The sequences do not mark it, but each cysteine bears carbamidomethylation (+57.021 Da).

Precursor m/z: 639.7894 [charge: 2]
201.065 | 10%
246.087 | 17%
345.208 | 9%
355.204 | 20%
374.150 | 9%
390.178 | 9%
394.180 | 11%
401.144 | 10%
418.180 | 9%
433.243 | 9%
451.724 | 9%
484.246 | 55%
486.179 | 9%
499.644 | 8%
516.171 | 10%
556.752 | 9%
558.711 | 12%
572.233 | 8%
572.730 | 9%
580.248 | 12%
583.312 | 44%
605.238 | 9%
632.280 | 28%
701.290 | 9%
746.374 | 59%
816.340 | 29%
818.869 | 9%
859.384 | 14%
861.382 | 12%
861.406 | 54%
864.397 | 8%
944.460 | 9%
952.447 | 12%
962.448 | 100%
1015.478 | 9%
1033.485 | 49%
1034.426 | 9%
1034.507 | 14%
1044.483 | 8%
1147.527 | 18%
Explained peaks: 355.204 [y3 +HAK] | 484.246 [y4 +E] | 583.312 [y5 +V] | 746.374 [y6 +Y] | 861.406 [y7 +D] | 962.448 [y8 +T] | 1033.485 [y9 +A] | 1147.527 [y10 +N] | 246.087 [b2 +MN] | 1015.478 [y9-H2O] | 401.144 [b4-NH3] | 516.171 [b5-NH3]
Matches:
- MNATDYVEHAK 0.99
Chemical formula: C54H83N15O19S
Monoisotopic mass: 1277.5710 Da
Mass error: -5.3 ppm
Matched intensity: 59%
Cleavages seen: 8 of 10
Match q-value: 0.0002
Neutral mass: 1277.564 Da
Specificity: one end was not made by the enzyme
Order taken from the database: H9-K11

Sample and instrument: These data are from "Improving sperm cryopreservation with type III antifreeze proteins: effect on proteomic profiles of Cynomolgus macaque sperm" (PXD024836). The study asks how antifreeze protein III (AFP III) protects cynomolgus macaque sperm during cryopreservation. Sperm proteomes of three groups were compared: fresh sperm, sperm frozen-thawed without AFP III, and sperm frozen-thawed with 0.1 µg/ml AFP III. Sample details: organism: Macaca fascicularis; material: sperm. Enzyme used for proteolysis: trypsin. The mass spectrometer was timsTOF Pro.